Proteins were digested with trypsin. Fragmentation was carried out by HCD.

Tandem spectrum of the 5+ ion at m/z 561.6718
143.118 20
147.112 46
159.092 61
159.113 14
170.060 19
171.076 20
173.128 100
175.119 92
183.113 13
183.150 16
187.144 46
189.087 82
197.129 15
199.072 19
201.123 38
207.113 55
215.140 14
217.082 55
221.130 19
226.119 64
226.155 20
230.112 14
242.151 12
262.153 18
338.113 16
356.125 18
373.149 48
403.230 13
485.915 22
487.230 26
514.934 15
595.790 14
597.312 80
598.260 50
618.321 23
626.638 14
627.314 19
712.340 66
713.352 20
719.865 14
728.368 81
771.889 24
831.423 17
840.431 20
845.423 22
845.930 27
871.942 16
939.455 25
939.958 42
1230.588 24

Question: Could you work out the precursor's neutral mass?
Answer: 2803.323 Da [(m/z − 1.00728) × 5].

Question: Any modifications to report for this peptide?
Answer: None.

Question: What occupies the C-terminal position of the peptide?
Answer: The residue is arginine (R).

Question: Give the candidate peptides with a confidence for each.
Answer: WADPQISESTFSPKFNEKDGHVER
Est. probability: 99%
Close rivals: none

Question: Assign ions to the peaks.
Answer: 159.09 -> immonium W | 171.08 -> ST-H2O internal | 173.13 -> IS-CO internal | 175.12 -> y1 | 183.11 -> IS-H2O internal | 189.09 -> ST internal | 199.07 -> SE-H2O internal | 201.12 -> IS internal | 217.08 -> SE internal | 226.12 -> PQ internal | 226.16 -> PK internal | 242.15 -> QI internal | 373.15 -> b3 | 403.23 -> y3 | 485.92 -> y12³⁺ | 514.93 -> y13³⁺ | 597.31 -> y5 | 598.26 -> b5 | 626.64 -> y16³⁺ | 712.34 -> y6 | 719.87 -> y12-NH3²⁺ | 728.37 -> y12²⁺ | 771.89 -> y13²⁺ | 840.43 -> y7 | 845.42 -> y14²⁺ | 845.93 -> y14²⁺ isotope | 939.46 -> y16²⁺ | 939.96 -> y16²⁺ isotope | 1230.59 -> y10